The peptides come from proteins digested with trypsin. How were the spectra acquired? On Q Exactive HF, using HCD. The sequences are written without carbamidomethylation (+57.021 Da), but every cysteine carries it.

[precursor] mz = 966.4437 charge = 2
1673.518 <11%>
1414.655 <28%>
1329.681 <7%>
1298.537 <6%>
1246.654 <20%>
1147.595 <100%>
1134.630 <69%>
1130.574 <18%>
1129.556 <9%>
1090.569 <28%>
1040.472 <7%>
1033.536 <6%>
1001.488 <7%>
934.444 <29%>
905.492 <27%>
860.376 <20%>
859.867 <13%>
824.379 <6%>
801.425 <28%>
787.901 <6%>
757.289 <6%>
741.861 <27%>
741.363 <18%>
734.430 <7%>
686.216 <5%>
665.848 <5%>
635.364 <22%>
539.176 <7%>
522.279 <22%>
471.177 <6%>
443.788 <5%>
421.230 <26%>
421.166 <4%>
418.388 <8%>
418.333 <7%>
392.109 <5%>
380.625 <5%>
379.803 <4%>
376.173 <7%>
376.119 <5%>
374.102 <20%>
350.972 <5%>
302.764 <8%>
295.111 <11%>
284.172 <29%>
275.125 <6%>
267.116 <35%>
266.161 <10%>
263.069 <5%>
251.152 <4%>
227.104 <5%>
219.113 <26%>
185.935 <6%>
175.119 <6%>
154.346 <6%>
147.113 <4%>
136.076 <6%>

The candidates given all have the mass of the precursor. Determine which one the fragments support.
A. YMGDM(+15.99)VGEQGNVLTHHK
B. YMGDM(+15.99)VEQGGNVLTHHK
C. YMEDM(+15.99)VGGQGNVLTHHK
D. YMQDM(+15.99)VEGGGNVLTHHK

YMEDM(+15.99)VGGQGNVLTHHK, listed as C. For the b and y ions, the match counts are 9 for A, 9 for B, 13 for C and 8 for D.

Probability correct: 99%
Peak assignments:
136.076  Imm-Y
147.113  y1
263.069  internal DM(+15.99)
266.161  y2-H2O
267.116  a2
275.125  internal HH
284.172  y2
295.111  b2
374.102  internal EDM(+15.99)-H2O
376.119  internal MED
376.173  internal THH
392.109  internal EDM(+15.99)
421.230  y3
522.279  y4
539.176  b4
635.364  y5
686.216  b5
734.430  y6
905.492  y8
934.444  precursor-CH4SO²⁺
1090.569  y10
1130.574  y11-NH3
1147.595  y11
1246.654  y12